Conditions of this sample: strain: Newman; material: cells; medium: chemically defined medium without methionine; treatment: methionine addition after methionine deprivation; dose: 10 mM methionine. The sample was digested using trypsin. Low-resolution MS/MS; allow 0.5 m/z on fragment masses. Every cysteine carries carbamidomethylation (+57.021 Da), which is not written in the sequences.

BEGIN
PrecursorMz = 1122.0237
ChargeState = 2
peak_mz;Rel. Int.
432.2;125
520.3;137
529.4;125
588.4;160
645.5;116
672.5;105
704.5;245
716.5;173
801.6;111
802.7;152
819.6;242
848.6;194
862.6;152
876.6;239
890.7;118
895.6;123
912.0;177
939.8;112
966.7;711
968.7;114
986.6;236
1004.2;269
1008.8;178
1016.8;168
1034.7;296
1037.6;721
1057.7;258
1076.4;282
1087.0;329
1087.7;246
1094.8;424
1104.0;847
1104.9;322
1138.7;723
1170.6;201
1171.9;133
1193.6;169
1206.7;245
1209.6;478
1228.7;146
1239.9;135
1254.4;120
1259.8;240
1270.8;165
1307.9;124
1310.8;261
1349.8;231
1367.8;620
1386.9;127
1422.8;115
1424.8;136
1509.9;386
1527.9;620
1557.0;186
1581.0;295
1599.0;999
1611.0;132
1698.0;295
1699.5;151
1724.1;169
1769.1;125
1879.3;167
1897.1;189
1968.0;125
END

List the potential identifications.
AFQQAVACGTATAFDEDLATR
ID confidence: 0.99
Other candidates: nothing close

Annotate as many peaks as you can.
mz,ion
1599.0,y15
1138.7,y10
1037.6,y9
966.7,y8
1367.8,y13
1527.9,y14
1209.6,y11
1034.7,b10
1698.0,y16
1310.8,y12
1087.7,b11-H2O
704.5,y6
1206.7,b12
819.6,y7
1259.8,b13-H2O
876.6,b8
1349.8,y13-H2O
848.6,a8
1897.1,y18 or b18
716.5,b7
1424.8,b14
529.4,b5-NH3
1769.1,y17
1968.0,b19
645.5,b6

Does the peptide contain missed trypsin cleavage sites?
None present.

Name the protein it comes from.
Tagatose-6-phosphate kinase (fruB, A0A0H3KF02), residues 268 to 288.

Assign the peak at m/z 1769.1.
The identity of the m/z 1769.1 peak is y17: the last 17 residues (AVACGTATAFDEDLATR), charge 1+.

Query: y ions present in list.
y6, y7, y8, y9, y10, y11, y12, y13, y14, y15, y16 and y17.